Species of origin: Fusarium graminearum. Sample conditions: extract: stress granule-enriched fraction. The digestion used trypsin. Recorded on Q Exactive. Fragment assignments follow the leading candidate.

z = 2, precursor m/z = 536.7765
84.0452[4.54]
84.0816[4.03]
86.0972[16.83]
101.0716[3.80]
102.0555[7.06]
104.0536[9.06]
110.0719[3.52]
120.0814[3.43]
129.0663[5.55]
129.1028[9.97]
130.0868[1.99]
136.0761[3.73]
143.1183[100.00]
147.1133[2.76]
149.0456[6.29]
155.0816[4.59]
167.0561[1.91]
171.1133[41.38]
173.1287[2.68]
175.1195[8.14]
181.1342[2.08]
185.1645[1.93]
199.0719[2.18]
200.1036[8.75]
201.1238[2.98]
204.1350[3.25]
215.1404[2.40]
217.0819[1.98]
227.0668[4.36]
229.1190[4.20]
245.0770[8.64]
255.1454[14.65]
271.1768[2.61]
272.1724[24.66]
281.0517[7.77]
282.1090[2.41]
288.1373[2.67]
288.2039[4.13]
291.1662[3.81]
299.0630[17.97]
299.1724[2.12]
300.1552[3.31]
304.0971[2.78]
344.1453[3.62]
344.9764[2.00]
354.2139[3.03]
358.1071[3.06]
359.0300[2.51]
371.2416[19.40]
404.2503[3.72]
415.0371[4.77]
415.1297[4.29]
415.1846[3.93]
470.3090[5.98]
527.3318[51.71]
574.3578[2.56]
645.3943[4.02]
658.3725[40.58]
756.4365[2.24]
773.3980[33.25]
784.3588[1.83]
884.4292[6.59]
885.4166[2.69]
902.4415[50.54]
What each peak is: y1 +R (175.1195); y2 +P (272.1724); y3 +V (371.2416); y4 +V (470.3090); y5 +G (527.3318); y6 +M (658.3725); y7 +D (773.3980); y8 +E (902.4415); b2 +AV (171.1133); b3 +E (300.1552); b4 +D (415.1846); y2-NH3 (255.1454); y3-NH3 (354.2139); y8-H2O (884.4292); y8-NH3 (885.4166); a2 (143.1183); internal VE-CO (201.1238); internal ED-CO (217.0819); internal ED-H2O (227.0668); internal VE (229.1190); internal ED (245.0770); internal MGV (288.1373); internal DMG (304.0971); internal VED (344.1453); E-H2O immonium (84.0452); E immonium (102.0555); M immonium (104.0536)
Proposed peptides: {"AVEDMGVVPR": 0.99}
Elemental formula: C45H77N13O15S
Precursor mass error: +0.2 ppm
Share of listed intensity explained: 74%
Cleavages seen: 8 of 9
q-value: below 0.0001